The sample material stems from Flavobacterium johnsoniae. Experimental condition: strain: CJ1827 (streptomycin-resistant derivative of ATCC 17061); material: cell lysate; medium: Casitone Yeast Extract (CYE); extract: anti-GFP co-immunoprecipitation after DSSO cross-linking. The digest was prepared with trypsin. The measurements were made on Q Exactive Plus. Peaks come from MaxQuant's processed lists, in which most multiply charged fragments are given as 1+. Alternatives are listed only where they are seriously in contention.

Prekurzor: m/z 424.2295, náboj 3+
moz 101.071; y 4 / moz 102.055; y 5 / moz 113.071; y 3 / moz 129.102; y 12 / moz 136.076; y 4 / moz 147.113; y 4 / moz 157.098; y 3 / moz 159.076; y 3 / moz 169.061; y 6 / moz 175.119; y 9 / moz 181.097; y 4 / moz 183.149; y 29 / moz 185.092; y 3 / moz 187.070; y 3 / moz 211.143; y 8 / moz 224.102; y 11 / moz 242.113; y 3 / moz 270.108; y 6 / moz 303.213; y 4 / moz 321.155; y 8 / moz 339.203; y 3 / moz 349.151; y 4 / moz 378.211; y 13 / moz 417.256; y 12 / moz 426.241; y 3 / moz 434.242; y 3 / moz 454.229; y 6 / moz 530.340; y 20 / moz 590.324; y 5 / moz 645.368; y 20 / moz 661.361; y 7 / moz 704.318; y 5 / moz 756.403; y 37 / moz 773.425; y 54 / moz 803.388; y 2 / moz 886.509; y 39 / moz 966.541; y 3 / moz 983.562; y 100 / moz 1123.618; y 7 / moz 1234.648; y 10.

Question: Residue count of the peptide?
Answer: The peptide has 11 residues.

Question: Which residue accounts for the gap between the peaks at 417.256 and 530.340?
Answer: That is a gap of 113.084, so it matches leucine or isoleucine (L/I) (residue mass 113.084).

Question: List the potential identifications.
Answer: EGTPIQDLNKR
Conf.: almost certain
Alternative assignments: none in contention

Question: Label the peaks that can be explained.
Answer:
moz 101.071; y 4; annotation imm(Q) / moz 102.055; y 5; annotation a1 / moz 113.071; y 3; annotation unknown / moz 129.102; y 12; annotation unknown / moz 136.076; y 4; annotation unknown / moz 147.113; y 4; annotation unknown / moz 157.098; y 3; annotation unknown / moz 159.076; y 3; annotation a2 / moz 169.061; y 6; annotation b2-H2O / moz 175.119; y 9; annotation y1 / moz 181.097; y 4; annotation unknown / moz 183.149; y 29; annotation int PI-CO / moz 185.092; y 3; annotation unknown / moz 187.070; y 3; annotation b2 / moz 211.143; y 8; annotation int PI / moz 224.102; y 11; annotation unknown / moz 242.113; y 3; annotation unknown / moz 270.108; y 6; annotation b3-H2O / moz 303.213; y 4; annotation y2 / moz 321.155; y 8; annotation unknown / moz 339.203; y 3; annotation int PIQ / moz 349.151; y 4; annotation unknown / moz 378.211; y 13; annotation y6-H2O²⁺ / moz 417.256; y 12; annotation y3 / moz 426.241; y 3; annotation unknown / moz 434.242; y 3; annotation unknown / moz 454.229; y 6; annotation int PIQD / moz 530.340; y 20; annotation y4 / moz 590.324; y 5; annotation unknown / moz 645.368; y 20; annotation y5 / moz 661.361; y 7; annotation unknown / moz 704.318; y 5; annotation unknown / moz 756.403; y 37; annotation y6-NH3 / moz 773.425; y 54; annotation y6 / moz 803.388; y 2; annotation unknown / moz 886.509; y 39; annotation y7 / moz 966.541; y 3; annotation y8-NH3 / moz 983.562; y 100; annotation y8 / moz 1123.618; y 7; annotation y10-H2O / moz 1234.648; y 10; annotation unknown.

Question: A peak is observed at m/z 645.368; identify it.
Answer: The ion y5 gives the peak at m/z 645.368; it corresponds to the last 5 residues (DLNKR), charge 1+.